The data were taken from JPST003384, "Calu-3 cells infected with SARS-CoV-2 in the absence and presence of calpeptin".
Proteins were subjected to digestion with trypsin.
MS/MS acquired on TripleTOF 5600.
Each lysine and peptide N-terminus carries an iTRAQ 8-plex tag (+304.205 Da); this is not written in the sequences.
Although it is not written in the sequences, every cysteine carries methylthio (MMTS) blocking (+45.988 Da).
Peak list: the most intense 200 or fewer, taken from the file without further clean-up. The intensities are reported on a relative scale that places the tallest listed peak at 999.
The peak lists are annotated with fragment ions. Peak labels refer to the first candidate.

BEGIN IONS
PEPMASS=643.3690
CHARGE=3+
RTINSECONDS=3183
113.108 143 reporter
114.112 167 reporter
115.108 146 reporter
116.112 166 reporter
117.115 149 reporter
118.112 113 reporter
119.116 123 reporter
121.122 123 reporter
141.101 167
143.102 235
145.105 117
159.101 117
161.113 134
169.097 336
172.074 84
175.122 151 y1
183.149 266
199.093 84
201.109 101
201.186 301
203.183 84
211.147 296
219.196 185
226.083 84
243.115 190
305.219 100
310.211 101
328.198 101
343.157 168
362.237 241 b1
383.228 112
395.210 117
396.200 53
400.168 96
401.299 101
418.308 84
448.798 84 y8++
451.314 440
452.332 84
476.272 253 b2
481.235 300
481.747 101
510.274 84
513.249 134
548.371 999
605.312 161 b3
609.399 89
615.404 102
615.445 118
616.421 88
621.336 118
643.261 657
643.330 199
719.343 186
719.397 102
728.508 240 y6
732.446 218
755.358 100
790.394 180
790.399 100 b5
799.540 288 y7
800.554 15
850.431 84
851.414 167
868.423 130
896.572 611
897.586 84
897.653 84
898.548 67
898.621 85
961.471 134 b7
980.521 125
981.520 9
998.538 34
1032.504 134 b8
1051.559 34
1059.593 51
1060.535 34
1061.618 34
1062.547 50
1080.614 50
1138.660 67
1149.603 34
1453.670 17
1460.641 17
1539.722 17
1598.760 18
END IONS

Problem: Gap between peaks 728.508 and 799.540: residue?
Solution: A difference of 71.032 is observed; it matches alanine (A), residue mass 71.037.

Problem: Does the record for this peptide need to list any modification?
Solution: No reportable modification.

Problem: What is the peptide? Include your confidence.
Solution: GNENANGAPAITLLIR (prob. 99%)